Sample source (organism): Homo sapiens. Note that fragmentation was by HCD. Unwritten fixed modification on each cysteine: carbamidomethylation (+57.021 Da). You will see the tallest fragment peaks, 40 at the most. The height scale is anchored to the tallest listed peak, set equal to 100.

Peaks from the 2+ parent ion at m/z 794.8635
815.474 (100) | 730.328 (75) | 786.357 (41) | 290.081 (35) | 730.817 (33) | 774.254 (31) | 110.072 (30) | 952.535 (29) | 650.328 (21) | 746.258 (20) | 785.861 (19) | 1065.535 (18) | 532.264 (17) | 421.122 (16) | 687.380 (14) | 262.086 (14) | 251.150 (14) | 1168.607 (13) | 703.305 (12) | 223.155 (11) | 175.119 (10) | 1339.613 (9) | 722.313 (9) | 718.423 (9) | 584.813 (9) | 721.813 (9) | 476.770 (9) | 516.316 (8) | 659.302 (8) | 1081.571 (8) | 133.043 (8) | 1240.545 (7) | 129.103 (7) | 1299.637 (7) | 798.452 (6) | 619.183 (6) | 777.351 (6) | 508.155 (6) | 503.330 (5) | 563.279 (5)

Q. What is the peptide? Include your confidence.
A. CEMSEHPSQTVRK
P(correct): 99%
Competing matches: none

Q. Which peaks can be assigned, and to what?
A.
  110.072 Imm-H
  129.103 y(1)-H2O+
  133.043 a(1)+
  262.086 a(2)+
  290.081 b(2)+
  421.122 b(3)+
  476.770 y(8)++
  503.330 y(4)+
  508.155 b(4)+
  584.813 y(10)++
  619.183 b(5)-H2O+
  650.328 y(11)++
  718.423 y(6)+
  721.813 b(12)++
  722.313 b(12)++ isotope
  746.258 a(6)+
  774.254 b(6)+
  785.861 p-H2O++
  786.357 p-NH3++
  798.452 y(7)-NH3+
  815.474 y(7)+
  952.535 y(8)+
  1081.571 y(9)+
  1168.607 y(10)+
  1299.637 y(11)+

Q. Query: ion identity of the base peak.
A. The peak at m/z 815.474 comes from y(7)+, that is, the last 7 residues (PSQTVRK), charge 1+.

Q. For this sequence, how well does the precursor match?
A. The calculated value is m/z 794.8640, and the resulting error is -0.6 ppm.

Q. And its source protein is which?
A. Leucine-rich repeat flightless-interacting protein 1 (LRRFIP1, Q32MZ4), residues 750 to 762.

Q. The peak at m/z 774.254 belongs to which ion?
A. m/z 774.254 = b(6)+; the first 6 residues (CEMSEH), charge 1+.